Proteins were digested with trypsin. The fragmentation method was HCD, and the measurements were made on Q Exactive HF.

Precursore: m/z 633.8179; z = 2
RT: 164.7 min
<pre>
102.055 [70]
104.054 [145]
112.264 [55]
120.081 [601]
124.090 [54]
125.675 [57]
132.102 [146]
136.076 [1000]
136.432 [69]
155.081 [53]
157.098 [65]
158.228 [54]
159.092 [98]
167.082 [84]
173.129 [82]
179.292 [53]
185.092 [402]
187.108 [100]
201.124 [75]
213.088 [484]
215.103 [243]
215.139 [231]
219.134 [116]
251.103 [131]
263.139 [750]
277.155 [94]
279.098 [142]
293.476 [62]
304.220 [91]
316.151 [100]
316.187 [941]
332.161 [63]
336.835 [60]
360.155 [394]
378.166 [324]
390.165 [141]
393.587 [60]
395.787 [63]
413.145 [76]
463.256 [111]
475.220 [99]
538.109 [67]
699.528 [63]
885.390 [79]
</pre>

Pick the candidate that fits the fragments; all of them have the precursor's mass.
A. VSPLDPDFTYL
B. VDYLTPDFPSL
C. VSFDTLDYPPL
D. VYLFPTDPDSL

B, peptide VDYLTPDFPSL. Matched b and y ion counts: 2 for A, 6 for B, 2 for C and 3 for D.

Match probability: 99%
Identified fragments: 120.081 -> immonium F; 132.102 -> y1; 136.076 -> immonium Y; 157.098 -> internal PS-CO; 167.082 -> internal PS-H2O; 185.092 -> internal PS; 187.108 -> a2; 201.124 -> y2-H2O; 213.088 -> internal PD; 215.103 -> b2; 215.139 -> internal LT; 219.134 -> y2; 251.103 -> internal DY-CO; 277.155 -> internal YL; 279.098 -> internal DY; 316.187 -> y3; 332.161 -> internal FPS; 360.155 -> b3-H2O; 378.166 -> b3; 463.256 -> y4